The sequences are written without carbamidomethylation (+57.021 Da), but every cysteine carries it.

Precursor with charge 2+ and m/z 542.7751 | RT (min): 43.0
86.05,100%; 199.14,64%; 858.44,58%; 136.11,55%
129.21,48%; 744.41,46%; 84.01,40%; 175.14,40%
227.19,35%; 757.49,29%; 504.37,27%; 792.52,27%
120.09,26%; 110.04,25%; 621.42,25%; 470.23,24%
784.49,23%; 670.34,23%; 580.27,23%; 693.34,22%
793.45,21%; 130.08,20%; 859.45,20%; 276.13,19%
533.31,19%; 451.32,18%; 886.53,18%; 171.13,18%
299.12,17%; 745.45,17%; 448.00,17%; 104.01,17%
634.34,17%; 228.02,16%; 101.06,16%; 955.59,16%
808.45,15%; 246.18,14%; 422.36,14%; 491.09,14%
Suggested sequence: EPYPQPPTR
Match probability: 80%
Peak labels:
175.14 y1 +R
276.13 y2 +T
470.23 y4 +PP
858.44 y7 +YPQ
955.59 y8 +P
227.19 b2 +EP
580.27 y5-H2O
199.14 a2
136.11 immonium Y
859.45 y7 isotope

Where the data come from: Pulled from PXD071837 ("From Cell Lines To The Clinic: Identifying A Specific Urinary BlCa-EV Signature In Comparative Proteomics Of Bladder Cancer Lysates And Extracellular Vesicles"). Species: Homo sapiens. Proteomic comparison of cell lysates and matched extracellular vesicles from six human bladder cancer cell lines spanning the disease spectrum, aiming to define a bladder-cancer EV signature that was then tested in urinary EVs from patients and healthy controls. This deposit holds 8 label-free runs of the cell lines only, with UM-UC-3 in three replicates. Enzyme: trypsin. Instrument: Orbitrap Eclipse, HCD. MS2 resolution: low (0.5 m/z tolerance).